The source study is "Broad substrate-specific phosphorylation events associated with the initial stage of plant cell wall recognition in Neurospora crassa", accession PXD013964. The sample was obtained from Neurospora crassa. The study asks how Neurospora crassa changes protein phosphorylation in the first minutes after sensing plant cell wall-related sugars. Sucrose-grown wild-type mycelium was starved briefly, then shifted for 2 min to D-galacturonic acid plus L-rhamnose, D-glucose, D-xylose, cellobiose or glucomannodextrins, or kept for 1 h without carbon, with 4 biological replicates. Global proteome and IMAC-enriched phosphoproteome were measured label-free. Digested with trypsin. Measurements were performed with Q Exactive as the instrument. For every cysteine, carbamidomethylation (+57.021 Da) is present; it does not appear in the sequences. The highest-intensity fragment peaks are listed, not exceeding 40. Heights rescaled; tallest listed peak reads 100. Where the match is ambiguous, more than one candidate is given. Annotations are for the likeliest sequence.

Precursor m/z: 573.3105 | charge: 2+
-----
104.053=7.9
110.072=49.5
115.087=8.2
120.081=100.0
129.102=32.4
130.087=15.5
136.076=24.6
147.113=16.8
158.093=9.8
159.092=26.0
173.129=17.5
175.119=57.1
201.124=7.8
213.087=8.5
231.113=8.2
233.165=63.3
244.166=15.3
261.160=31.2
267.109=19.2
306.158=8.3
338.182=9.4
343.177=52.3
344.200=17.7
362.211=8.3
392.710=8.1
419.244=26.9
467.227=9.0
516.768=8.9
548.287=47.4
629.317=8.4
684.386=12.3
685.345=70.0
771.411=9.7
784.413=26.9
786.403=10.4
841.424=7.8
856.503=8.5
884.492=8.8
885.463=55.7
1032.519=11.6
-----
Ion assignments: 175.119 = y1 +R, 306.158 = y2 +M, 419.244 = y3 +L, 548.287 = y4 +E, 685.345 = y5 +H, 343.177 = y5++, 784.413 = y6 +V, 392.710 = y6++, 885.463 = y7 +T, 516.768 = y8++ +F, 261.160 = b2 +LF, 362.211 = b3 +T, 158.093 = y1-NH3, 344.200 = b3-H2O, 233.165 = a2, 173.129 = internal-TV-CO, 201.124 = internal-TV, 267.109 = internal-HE, 338.182 = internal-TVH, 467.227 = internal-TVHE, 104.053 = immonium M, 110.072 = immonium H, 120.081 = immonium F
Best match: LFTVHELMR (almost certain)
Modified residues: none; Calculated monoisotopic mass: 1144.6063 Da; Precursor error: +0.1 ppm; Share of listed intensity explained: 75%; Bonds covered: 8 of 8; Source protein: 26S proteasome non-ATPase regulatory subunit 12 (rpn-5, Q7SH78); Location: 330-338; Protein's organism: Neurospora crassa; Neutral mass: 1144.606 Da; Residues the ladder does not order: none